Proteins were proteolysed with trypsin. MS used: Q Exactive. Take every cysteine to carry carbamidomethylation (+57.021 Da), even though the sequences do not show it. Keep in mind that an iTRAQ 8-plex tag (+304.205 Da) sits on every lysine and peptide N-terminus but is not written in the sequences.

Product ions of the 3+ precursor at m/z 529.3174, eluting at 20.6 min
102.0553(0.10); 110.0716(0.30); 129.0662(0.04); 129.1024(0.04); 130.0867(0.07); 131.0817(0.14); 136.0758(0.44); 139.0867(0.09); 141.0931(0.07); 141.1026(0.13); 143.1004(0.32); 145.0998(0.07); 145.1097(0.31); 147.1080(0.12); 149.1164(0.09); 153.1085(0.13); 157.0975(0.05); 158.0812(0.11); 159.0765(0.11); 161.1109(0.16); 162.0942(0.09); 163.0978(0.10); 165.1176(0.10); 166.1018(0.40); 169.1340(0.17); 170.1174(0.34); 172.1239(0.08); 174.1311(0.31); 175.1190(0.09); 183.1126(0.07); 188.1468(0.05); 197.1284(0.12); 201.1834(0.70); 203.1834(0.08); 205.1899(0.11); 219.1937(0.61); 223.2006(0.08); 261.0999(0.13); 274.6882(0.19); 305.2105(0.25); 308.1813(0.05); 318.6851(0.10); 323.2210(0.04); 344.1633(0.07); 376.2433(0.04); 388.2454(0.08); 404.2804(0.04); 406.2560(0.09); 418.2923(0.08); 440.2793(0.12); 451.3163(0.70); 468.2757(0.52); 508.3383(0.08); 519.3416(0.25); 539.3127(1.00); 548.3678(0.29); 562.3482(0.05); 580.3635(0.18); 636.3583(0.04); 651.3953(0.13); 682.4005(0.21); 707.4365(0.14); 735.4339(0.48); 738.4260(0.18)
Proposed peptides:
- YAPVISAEK - very high
Formula: C59[13C]14H120N16[15N]2O20 | Calculated monoisotopic mass: 1584.9337 Da | Error: -2.1 ppm | Matched intensity: 36% | Bonds covered: 8 of 8 | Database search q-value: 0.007 | Order taken from the database: none
Peak labels: {"102.0553": "imm E", "136.0758": "imm Y", "305.2105": "tag ion", "440.2793": "a1", "451.3163": "y1", "468.2757": "b1", "539.3127": "b2", "562.3482": "y2-H2O", "580.3635": "y2", "636.3583": "b3", "651.3953": "y3", "707.4365": "a4", "735.4339": "b4", "738.4260": "y4"}